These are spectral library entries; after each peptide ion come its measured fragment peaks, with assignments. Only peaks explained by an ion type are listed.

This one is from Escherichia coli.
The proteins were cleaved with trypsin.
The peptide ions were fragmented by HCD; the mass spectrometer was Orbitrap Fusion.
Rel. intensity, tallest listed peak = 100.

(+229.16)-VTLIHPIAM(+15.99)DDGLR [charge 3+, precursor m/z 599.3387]
110.071 55 immonium H
158.092 3 y1-NH3
175.119 11 y1
183.149 39 internal PI-CO
211.144 10 internal PI
235.119 4 internal HP
282.181 7 internal PIA
328.197 3 y3-NH3
345.224 40 y3
397.263 27 b5(2+)
445.790 3 b6(2+)
460.251 18 y4
470.248 7 y9-CH4SO(2+)
502.247 14 y9(2+)
502.332 4 b7(2+)
575.278 6 y5
578.005 10 precursor-CH4SO(3+)
656.460 100 b4
658.314 9 y6-CH4SO
722.313 4 y6
729.352 47 y7-CH4SO
793.350 22 y7
793.518 21 b5
842.435 16 y8-CH4SO
906.434 6 y8
939.487 59 y9-CH4SO
1003.486 19 y9
1076.546 5 y10-CH4SO
Certainty: 99%

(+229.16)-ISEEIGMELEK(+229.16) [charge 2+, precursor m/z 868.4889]
243.133 9 internal EI
315.265 58 a1
343.260 60 b1
346.125 10 internal SEE
376.282 82 y1
430.292 26 b2
505.324 28 y2
531.339 17 a3
559.335 55 b3
618.409 33 y3
660.383 24 a4
688.377 100 b4
747.448 18 y4
773.465 19 a5
801.462 31 b5
858.483 48 b6
878.491 13 y5
935.512 75 y6
989.523 28 b7
1048.594 31 y7
1118.565 62 b8
1177.634 23 y8
1231.654 18 b9
1360.690 33 b10
1393.713 50 y10
Certainty: 99%

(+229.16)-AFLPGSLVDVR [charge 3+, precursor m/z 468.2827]
120.081 4 immonium F
155.081 7 internal PG
158.092 4 y1-NH3
173.128 7 internal SL-CO
175.119 17 y1
185.164 2 internal LV-CO
187.107 3 internal VD-CO
201.123 2 internal SL
213.159 1 internal LV
215.102 2 internal VD
224.102 7 internal PGS-H2O
240.134 3 internal GSL-H2O
242.113 7 internal PGS
256.176 1 y2-H2O
257.160 6 y2-NH3
258.144 1 internal GSL
274.187 100 y2
355.197 3 internal LPGS
372.187 3 y3-NH3
389.214 12 y3
412.734 1 y8-H2O(2+)
421.739 2 y8(2+)
471.256 1 y4-NH3
488.282 16 y4
569.292 2 internal PGSLVD
601.366 7 y5
688.397 9 y6
715.438 10 b5
727.408 5 y7-H2O
745.418 26 y7
784.460 7 b6-H2O
802.470 5 b6
824.461 5 y8-H2O
842.471 10 y8
Certainty: 99%

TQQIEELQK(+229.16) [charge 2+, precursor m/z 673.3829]
202.118 5 a2
212.103 9 b2-H2O
213.087 5 b2-NH3
214.155 18 internal QI-CO
225.123 6 internal IE-H2O
230.113 76 b2
241.082 5 internal EE-H2O
242.150 10 internal QI
243.134 6 internal IE
257.124 7 internal QQ
259.092 10 internal EE
340.161 6 b3-H2O
341.145 14 b3-NH3
353.182 9 internal QIE-H2O
354.166 8 internal IEE-H2O
358.172 50 b3
371.192 6 internal QIE
372.176 6 internal IEE
376.282 67 y1
454.229 4 b4-NH3
471.256 7 b4
486.330 6 y2-H2O
487.314 17 y2-NH3
500.235 4 internal QIEE
504.340 73 y2
549.825 12 y7-H2O(2+)
613.854 3 y8-H2O(2+)
617.424 61 y3
728.457 9 y4-H2O
746.467 54 y4
857.498 15 y5-H2O
858.485 4 y5-NH3
875.508 100 y5
988.592 51 y6
1098.640 8 y7-H2O
1099.625 13 y7-NH3
1116.651 23 y7
Certainty: 99%